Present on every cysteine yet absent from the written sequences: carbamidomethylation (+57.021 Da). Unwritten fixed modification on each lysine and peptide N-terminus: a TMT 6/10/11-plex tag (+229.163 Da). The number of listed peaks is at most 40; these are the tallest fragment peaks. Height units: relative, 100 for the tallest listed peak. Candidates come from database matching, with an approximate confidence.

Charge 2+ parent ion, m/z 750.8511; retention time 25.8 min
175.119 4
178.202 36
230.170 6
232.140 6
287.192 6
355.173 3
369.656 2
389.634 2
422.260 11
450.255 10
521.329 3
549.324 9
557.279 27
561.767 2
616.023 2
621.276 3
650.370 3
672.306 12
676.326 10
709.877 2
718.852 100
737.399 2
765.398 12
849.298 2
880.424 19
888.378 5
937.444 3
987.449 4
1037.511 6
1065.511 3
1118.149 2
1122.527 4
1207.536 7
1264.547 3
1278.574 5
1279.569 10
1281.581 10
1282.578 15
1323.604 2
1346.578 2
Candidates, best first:
* GYVTDDGQGM[Oxidation]GR	0.99
PTMs: oxidation on M10
Chemical formula: C58[13C]4H98N17[15N]O23S
Monoisotopic mass: 1499.6877 Da
Error: -0.1 ppm
Explained intensity: 68%
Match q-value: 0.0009
From protein: Fragile X messenger ribonucleoprotein 1 (Fmr1, P35922)
Species: Mus musculus
Identified fragments:
175.119 4 y1
178.202 36 unknown
230.170 6 tag ion
232.140 6 y2
287.192 6 b1
355.173 3 unknown
369.656 2 unknown
389.634 2 unknown
422.260 11 a2
450.255 10 b2
521.329 3 a3
549.324 9 b3
557.279 27 y6-CH4SO
561.767 2 unknown
616.023 2 unknown
621.276 3 y6
650.370 3 b4
672.306 12 y7-CH4SO
676.326 10 unknown
709.877 2 unknown
718.852 100 prec-CH4SO++
737.399 2 a5
765.398 12 b5
849.298 2 unknown
880.424 19 b6
888.378 5 y9-CH4SO
937.444 3 b7
987.449 4 y10-CH4SO
1037.511 6 a8
1065.511 3 b8
1118.149 2 unknown
1122.527 4 b9
1207.536 7 unknown
1264.547 3 unknown
1278.574 5 unknown
1279.569 10 unknown
1281.581 10 unknown
1282.578 15 unknown
1323.604 2 unknown
1346.578 2 unknown

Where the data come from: The sample derives from Mus musculus. Conditions of this sample: run type: fraction series; material: liver; genotype: Hlcs floxed; time: 24 h fasted; tmt mix: eGFP-injected control and iCre-injected Hlcs liver knockout; fraction: 7. Protein digestion was performed with trypsin. Spectra were acquired by HCD fragmentation; the instrument was Orbitrap Fusion Lumos.